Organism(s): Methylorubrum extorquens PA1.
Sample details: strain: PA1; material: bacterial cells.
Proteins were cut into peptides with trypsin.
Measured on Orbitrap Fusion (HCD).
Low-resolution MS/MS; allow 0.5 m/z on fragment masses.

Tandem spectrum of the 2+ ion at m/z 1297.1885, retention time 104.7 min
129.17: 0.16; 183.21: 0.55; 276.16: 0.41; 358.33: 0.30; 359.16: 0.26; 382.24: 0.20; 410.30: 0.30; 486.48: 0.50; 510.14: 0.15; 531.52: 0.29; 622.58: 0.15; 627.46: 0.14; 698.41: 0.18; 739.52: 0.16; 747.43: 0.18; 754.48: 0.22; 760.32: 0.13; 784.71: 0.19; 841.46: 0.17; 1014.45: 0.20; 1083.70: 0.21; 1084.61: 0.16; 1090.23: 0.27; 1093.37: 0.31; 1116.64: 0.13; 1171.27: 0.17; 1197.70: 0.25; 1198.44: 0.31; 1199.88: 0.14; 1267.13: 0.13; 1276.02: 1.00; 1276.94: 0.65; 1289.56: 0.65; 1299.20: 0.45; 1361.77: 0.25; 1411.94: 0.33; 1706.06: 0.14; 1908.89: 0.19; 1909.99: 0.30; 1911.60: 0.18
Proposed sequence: [Carbamyl]-GVPIFKPEEAAAAADELGGPVWVVK - 0.25; GVPIFK[Carbamyl]PEEAAAAADELGGPVWVVK - 0.10; something unlisted - 0.65
These differ only in where the modification sits.
Annotation, assuming the first:
129.17: 0.16 = y(1)-H2O; 183.21: 0.55 = n/a; 276.16: 0.41 = n/a; 358.33: 0.30 = n/a; 359.16: 0.26 = n/a; 382.24: 0.20 = a(4); 410.30: 0.30 = b(4); 486.48: 0.50 = n/a; 510.14: 0.15 = n/a; 531.52: 0.29 = y(4); 622.58: 0.15 = n/a; 627.46: 0.14 = b(12)^2+; 698.41: 0.18 = b(14)^2+; 739.52: 0.16 = n/a; 747.43: 0.18 = n/a; 754.48: 0.22 = a(7); 760.32: 0.13 = n/a; 784.71: 0.19 = y(7); 841.46: 0.17 = y(8); 1014.45: 0.20 = n/a; 1083.70: 0.21 = y(10); 1084.61: 0.16 = y(10) isotope; 1090.23: 0.27 = n/a; 1093.37: 0.31 = n/a; 1116.64: 0.13 = n/a; 1171.27: 0.17 = n/a; 1197.70: 0.25 = y(23)^2+; 1198.44: 0.31 = n/a; 1199.88: 0.14 = n/a; 1267.13: 0.13 = n/a; 1276.02: 1.00 = n/a; 1276.94: 0.65 = n/a; 1289.56: 0.65 = n/a; 1299.20: 0.45 = n/a; 1361.77: 0.25 = n/a; 1411.94: 0.33 = y(14); 1706.06: 0.14 = n/a; 1908.89: 0.19 = y(19); 1909.99: 0.30 = n/a; 1911.60: 0.18 = n/a